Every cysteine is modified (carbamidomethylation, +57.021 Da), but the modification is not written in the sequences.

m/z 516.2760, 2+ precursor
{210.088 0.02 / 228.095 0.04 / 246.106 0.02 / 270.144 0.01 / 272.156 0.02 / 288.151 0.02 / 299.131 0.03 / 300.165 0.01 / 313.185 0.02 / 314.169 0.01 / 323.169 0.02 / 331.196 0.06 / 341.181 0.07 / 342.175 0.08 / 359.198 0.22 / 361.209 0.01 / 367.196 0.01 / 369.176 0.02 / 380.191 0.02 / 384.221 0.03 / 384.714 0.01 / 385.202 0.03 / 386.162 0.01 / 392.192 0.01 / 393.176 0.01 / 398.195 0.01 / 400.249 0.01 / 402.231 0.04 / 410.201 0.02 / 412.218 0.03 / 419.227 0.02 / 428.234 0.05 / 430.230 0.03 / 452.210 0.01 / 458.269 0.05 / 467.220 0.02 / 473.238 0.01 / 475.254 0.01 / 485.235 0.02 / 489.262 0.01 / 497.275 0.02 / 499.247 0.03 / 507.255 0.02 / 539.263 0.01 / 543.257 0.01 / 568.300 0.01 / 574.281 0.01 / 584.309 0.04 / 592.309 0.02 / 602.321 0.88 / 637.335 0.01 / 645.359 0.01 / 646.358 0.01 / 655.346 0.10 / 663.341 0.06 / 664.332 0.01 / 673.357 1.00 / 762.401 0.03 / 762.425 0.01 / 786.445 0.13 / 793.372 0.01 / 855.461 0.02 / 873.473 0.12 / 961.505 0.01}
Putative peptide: ASSLASGVPSR
Match probability: 0.99
Other candidates: none in contention
Intensity explained: 81%
Measured neutral mass: 1030.537 Da
Ions assigned:
228.095: b3-H2O+
246.106: b3+
331.196: a4+
341.181: b4-H2O+
342.175: y3-NH3+
359.198: b4+
402.231: a5+
412.218: b5-H2O+
428.234: y9-H2O++
430.230: b5+
458.269: y4+
497.275: y5-H2O+
499.247: b6-H2O+
574.281: b7+
584.309: y6-H2O+
602.321: y6+
645.359: a8+
655.346: b8-H2O+
673.357: b8+
786.445: y8+
855.461: y9-H2O+
873.473: y9+

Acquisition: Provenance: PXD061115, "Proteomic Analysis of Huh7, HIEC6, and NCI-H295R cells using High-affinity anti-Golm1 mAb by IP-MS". Sampled organism(s): Homo sapiens. Conditions of this sample: strain: NCI-H295R; treatment: control IgG pull-down; extract: immunoprecipitation. Peptides were generated by digestion with trypsin. Measurements were performed with Bruker Daltonics timsTOF series as the instrument.